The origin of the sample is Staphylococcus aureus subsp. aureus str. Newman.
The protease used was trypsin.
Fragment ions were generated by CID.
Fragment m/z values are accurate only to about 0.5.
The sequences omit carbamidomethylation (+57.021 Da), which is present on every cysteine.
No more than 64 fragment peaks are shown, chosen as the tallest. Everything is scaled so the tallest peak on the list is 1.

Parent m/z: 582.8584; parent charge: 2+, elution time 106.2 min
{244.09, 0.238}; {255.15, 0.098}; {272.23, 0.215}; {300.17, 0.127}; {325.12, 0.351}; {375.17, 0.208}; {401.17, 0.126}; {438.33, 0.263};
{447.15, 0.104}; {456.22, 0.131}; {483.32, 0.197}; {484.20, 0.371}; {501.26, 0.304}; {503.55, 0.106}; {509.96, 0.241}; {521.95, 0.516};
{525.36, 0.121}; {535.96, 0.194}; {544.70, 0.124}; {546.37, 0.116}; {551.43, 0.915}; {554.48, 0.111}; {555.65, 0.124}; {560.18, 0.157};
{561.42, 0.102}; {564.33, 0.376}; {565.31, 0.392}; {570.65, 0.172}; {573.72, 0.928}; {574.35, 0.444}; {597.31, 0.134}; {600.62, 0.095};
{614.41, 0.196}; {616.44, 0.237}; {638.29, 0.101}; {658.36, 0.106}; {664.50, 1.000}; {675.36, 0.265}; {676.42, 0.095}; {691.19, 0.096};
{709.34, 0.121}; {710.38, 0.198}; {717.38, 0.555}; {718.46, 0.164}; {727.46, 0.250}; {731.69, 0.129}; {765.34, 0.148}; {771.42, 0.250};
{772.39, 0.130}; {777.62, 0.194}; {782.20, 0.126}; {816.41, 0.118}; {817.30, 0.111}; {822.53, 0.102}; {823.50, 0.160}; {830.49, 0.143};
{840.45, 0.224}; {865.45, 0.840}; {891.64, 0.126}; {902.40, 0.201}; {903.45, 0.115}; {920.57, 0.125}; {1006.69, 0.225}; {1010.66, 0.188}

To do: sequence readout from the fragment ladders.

The precursor has m/z 582.8584 and charge 2+, which gives a neutral mass of 1163.702 Da.

With water plus a proton (19.018) as the starting point, the y ladder from the C-terminus reads:
y 325.12: +306.10 = a stretch that the mass alone does not identify
y 438.33: +113.21 = L/I
y 551.43: +113.10 = L/I
y 664.50: +113.07 = L/I
y 777.62: +113.12 = L/I
y 891.64: +114.02 = N
y 1006.69: +115.05 = D
The gap from the last y ion to the whole peptide (MH+) is 158.02, which corresponds to a gap, perhaps A + S, or G + T

b ladder as read from the N-terminus, with a proton (1.007) as the base:
b 501.26: +500.25 = a stretch that the mass alone does not identify
b 614.41: +113.15 = L/I
b 727.46: +113.05 = L/I
b 840.45: +112.99 = L/I
b 1010.66: +170.21 = a gap, perhaps A + V, or G + L/I
From the last b ion up to MH+ less water: 136.04 = a stretch that the mass alone does not identify

What the steps support is <158.02>DNLLLL<170.21><136.04>; they leave the rest open. Each L may be isoleucine.

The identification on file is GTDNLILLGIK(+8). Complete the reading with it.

GT weighs 158.069, for the gap of 158.02.
GI weighs 170.106, for the gap of 170.21.
K(+8) weighs 136.109, for the gap of 136.04.
The whole peptide comes to 1163.701 Da, against 1163.702 measured.

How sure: confident, 99%
Fragment ions: 325.12 y3; 438.33 y4; 483.32 b5-H2O; 484.20 b5-NH3; 501.26 b5; 551.43 y5; 554.48 y10++; 573.72 prec-H2O++; 597.31 b6-NH3; 614.41 b6; 664.50 y6; 709.34 b7-H2O; 710.38 b7-NH3; 727.46 b7; 777.62 y7; 822.53 b8-H2O; 823.50 b8-NH3; 840.45 b8; 891.64 y8; 1006.69 y9; 1010.66 b10